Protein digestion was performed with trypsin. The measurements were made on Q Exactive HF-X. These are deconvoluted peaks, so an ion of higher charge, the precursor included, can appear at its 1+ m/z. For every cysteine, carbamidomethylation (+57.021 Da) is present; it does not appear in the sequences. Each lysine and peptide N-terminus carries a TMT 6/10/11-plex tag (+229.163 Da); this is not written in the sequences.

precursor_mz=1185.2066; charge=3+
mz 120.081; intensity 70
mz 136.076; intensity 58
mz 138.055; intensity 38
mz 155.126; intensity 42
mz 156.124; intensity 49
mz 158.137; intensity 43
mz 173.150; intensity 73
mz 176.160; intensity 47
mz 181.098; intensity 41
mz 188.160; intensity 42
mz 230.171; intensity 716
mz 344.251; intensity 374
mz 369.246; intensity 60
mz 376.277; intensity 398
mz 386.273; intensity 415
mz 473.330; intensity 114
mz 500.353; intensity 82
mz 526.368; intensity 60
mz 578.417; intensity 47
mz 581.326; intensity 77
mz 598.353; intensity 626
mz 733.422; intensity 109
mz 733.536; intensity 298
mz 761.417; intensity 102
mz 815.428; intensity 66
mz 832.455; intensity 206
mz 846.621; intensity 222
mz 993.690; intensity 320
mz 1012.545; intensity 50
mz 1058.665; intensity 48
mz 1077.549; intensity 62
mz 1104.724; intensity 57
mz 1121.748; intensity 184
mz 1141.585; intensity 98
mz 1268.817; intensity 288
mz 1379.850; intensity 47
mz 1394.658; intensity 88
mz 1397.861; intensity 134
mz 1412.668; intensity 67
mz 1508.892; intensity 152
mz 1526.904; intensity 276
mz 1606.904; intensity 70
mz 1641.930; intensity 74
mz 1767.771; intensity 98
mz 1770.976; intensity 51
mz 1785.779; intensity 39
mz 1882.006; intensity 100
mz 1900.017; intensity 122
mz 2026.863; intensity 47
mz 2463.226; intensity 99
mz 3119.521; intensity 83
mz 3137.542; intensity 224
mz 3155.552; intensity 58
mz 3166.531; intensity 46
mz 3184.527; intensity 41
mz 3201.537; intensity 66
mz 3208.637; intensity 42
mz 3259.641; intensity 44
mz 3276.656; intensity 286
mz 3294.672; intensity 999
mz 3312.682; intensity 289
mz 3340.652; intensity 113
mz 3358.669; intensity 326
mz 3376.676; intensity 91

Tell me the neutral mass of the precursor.
Take the m/z, subtract 1.00728, multiply what remains by 3, and you get 3552.598 Da.

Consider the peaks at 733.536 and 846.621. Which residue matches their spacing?
The residue mass of leucine or isoleucine (L/I) is 113.084, which matches the gap of 113.085.

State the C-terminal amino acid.
It is lysine (K).

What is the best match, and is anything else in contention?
{"RPDYAPM[+15.9949]ES[+79.9663]S[+79.9663]DEEDEEFQFIKK": "confident"}

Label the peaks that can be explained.
y1	376.277
y2	733.536
y3	846.621
y4	993.690
y5	1121.748
y6	1268.817
y7	1397.861
y8	1526.904
y9	1641.930
y10	1770.976
y11	1900.017
b1	386.273
b3	598.353
b4	761.417
b5	832.455
y5-NH3	1104.724
y7-H2O	1379.850
y8-H2O	1508.892
y11-H2O	1882.006
b3-NH3	581.326
b5-NH3	815.428
b7-CH4SO	1012.545
b8-CH4SO	1141.585
a4	733.422
Imm-F	120.081
Imm-Y	136.076
tag ion	230.171

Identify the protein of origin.
Microfibrillar-associated protein 1 (MFAP1, P55081), residues 44 to 65.

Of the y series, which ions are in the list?
y1, y2, y3, y4, y5, y6, y7, y8, y9, y10 and y11.